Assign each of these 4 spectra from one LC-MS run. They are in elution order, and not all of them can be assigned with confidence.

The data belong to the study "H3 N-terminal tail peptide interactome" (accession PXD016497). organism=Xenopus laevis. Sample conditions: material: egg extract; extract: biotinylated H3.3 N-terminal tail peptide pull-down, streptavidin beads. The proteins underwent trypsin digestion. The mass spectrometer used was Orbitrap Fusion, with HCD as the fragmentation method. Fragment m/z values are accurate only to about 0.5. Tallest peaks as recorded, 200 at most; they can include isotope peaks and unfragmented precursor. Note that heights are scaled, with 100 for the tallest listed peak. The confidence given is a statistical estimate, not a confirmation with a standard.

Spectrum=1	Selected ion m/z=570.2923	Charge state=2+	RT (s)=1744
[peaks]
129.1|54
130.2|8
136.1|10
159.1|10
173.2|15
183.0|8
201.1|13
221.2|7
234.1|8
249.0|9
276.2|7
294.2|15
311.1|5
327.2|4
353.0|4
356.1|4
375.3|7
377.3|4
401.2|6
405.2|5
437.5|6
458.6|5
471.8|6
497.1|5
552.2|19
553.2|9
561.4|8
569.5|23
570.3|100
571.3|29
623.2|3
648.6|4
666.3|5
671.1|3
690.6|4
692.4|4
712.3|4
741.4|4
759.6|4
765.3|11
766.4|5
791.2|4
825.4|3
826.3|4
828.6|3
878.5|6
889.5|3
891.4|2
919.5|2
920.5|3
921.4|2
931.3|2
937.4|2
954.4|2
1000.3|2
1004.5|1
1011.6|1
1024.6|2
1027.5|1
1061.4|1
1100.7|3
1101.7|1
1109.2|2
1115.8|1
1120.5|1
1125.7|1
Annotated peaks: nothing assigned
Top hit: no peptide assigned

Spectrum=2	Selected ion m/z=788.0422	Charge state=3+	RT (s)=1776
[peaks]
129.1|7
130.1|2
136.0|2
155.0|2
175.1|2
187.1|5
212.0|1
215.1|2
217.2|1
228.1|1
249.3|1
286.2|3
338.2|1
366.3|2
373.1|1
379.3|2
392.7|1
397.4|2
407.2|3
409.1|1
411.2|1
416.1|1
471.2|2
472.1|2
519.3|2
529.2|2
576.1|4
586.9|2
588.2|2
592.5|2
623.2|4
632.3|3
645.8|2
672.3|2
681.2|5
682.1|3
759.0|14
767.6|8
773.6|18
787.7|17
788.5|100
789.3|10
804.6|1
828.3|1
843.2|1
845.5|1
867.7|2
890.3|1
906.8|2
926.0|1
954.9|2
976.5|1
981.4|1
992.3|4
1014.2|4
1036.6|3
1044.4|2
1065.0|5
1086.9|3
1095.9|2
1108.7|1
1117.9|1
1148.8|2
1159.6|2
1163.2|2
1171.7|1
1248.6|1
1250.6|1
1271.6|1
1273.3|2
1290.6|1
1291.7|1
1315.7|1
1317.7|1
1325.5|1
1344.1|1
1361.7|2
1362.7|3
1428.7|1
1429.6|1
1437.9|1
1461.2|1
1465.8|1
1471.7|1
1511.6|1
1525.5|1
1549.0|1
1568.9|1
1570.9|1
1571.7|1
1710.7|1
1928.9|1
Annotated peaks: nothing assigned
Top hit: no peptide assigned

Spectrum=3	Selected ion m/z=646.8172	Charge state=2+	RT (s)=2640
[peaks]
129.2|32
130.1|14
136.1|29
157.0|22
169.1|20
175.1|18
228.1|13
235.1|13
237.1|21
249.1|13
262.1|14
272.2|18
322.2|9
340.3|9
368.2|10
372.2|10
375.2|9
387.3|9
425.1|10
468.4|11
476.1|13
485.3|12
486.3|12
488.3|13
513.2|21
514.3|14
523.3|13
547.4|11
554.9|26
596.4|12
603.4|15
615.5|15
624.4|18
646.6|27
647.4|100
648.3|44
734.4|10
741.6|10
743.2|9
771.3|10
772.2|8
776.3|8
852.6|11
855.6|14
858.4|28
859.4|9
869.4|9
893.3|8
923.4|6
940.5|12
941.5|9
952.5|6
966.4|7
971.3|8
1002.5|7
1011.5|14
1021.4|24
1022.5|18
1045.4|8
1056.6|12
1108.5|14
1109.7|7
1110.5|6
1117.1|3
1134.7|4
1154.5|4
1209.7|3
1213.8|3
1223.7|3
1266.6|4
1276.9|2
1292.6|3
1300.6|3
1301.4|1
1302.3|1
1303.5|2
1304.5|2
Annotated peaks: 175.1 (y1); 523.3 (y4); 624.4 (y5); 771.3 (y6); 858.4 (y7); 1021.4 (y8); 1134.7 (y9); 603.4 (y10++); 272.2 (b3); 136.1 (imm(Y)); 859.4 (y7 13C); 1022.5 (y8 13C)
Top hit: SAIYSFTGYQR
Posterior probability: 0.99
Modifications: none
Precursor mass error: +0.1 ppm
Matched intensity: 21%
Protein match: non-specific serine/threonine protein kinase (lrrk1.L, A0A8J1MP45)
Taxon: Xenopus laevis

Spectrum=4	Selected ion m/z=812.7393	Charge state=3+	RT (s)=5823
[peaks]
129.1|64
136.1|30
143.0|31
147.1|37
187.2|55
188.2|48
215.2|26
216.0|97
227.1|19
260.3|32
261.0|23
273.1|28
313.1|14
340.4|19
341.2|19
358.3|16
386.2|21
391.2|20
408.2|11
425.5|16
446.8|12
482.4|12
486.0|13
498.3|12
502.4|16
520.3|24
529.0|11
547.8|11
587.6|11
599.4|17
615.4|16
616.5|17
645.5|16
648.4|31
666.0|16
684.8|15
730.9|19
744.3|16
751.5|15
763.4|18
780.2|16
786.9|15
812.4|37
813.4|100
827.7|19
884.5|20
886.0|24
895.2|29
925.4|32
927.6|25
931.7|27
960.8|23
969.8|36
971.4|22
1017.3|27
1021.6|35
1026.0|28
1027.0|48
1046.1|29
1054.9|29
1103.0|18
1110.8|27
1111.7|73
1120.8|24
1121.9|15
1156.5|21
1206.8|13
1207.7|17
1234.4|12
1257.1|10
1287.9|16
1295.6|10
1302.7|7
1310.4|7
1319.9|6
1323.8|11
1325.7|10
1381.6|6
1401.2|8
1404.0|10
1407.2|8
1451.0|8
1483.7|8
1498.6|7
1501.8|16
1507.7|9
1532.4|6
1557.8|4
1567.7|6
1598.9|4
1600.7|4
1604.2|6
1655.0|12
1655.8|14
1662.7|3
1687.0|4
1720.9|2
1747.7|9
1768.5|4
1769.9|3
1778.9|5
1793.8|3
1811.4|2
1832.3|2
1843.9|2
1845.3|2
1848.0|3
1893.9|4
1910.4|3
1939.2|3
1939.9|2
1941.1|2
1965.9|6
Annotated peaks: nothing assigned
Top hit: unknown